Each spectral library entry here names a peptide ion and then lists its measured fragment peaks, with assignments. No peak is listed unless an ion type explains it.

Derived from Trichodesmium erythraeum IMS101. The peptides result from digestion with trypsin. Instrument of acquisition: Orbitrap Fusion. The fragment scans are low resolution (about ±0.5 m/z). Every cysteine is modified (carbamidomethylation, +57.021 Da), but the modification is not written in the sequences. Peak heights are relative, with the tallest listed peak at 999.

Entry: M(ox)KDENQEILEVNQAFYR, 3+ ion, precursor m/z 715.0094
136.09 166 imm. Y
175.15 295 y1
243.09 223 y3(2+)
258.09 174 b2-H2O
338.21 233 y2
391.10 172 b3
446.20 346 b7(2+)
485.23 313 y3
520.12 158 b4
539.21 161 y4-NH3
556.29 508 y4
684.33 410 y5
685.37 224 y5 M+1
762.23 282 b6
798.36 932 y6
891.24 483 b7
892.29 236 b7 M+1
897.43 923 y7
898.42 484 y7 M+1
1004.40 190 b8
1026.49 999 y8
1027.53 544 y8 M+1
1139.56 719 y9
Confidence in the match: 99%

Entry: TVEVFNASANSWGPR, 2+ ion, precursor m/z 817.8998
173.11 748 a2
201.15 937 b2
329.13 405 y3
330.15 999 b3
401.29 253 a4
515.22 264 y4
558.31 462 b5-H2O
559.40 221 b5-H2O M+1
708.88 255 y13-H2O(2+)
716.29 288 y6
787.33 238 y7
874.34 828 y8
875.48 267 y8 M+1
945.40 464 y9
946.46 222 y9 M+1
1059.54 583 y10
1060.44 492 y10 M+1
1206.54 904 y11
1207.43 408 y11 M+1
Confidence in the match: 99%